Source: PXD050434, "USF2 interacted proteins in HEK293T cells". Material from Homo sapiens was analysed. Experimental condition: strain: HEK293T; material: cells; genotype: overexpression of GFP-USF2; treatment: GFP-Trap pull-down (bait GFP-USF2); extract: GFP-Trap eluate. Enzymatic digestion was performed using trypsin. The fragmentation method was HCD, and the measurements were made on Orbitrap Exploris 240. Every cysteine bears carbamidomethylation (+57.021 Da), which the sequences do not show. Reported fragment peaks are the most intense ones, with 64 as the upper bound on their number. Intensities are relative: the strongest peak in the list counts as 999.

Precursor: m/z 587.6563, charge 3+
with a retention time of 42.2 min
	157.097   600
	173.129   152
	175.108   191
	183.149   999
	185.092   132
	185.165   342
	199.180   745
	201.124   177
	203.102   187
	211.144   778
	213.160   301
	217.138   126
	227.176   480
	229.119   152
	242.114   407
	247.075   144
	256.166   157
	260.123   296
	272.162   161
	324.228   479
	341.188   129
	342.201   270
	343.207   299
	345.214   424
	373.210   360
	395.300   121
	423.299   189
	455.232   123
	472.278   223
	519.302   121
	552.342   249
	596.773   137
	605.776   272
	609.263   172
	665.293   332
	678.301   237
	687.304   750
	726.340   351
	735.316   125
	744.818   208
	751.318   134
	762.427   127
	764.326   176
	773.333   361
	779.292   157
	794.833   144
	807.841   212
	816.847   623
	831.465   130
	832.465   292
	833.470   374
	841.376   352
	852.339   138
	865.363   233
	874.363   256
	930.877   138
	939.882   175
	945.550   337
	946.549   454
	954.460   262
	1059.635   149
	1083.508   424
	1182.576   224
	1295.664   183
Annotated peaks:
ion	m/z
b(2)	157.097
b(3)	256.166
y(3)	341.188
y(4)	455.232
y(7)	726.340
y(8)	841.376
y(9)	954.460
y(10)	1083.508
y(11)	1182.576
y(12)	1295.664
Possible identities:
  GVVPILVELDGDVNGHK, 0.99
PTMs: none; Elemental formula: C78H129N21O25; Calculated monoisotopic mass: 1759.9468 Da; Error: +0.1 ppm; Matched intensity: 15%